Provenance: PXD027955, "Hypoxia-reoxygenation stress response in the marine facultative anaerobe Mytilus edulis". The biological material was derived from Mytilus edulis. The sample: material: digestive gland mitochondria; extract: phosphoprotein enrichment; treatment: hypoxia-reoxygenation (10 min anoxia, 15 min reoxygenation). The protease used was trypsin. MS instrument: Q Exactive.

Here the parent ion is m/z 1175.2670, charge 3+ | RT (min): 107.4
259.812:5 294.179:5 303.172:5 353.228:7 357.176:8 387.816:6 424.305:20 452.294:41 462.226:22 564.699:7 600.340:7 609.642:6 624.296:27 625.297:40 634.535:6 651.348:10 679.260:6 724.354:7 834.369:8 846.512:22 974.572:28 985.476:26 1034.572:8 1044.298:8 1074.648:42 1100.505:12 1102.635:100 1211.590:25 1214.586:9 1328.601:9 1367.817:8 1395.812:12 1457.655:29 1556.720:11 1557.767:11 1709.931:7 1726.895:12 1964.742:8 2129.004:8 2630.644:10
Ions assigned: 462.23 [y4], 625.30 [y5 +Y], 724.35 [y6 +V], 985.48 [y8 +FN], 1100.51 [y9 +D], 1328.60 [y11 +DI], 1457.66 [y12 +E], 1556.72 [y13 +V], 353.23 [b3 +RPV], 452.29 [b4 +V], 846.51 [b8], 974.57 [b9 +Q], 1102.64 [b10 +Q], 600.34 [b11++ +P], 1395.81 [b13 +PV], 834.37 [y14-NH3++], 424.31 [a4], 1367.82 [a13], 294.18 [internal VPP], 357.18 [internal QDL], 624.30 [internal PPVSQD], 651.35 [internal PPTVQQ]
Proposed sequence: RPVVPPTVQQPPVSQDLQVEDIDFNVYNNSK at M+1 (confidence 45%); else RPVVPPTVQQPPVSQ[Deamidated]DLQVEDIDFNVYNNSK (confidence 40%); else anything else (confidence 15%)
Taxon: Mytilus edulis; Neutral mass: 3522.779 Da (M+1 peak)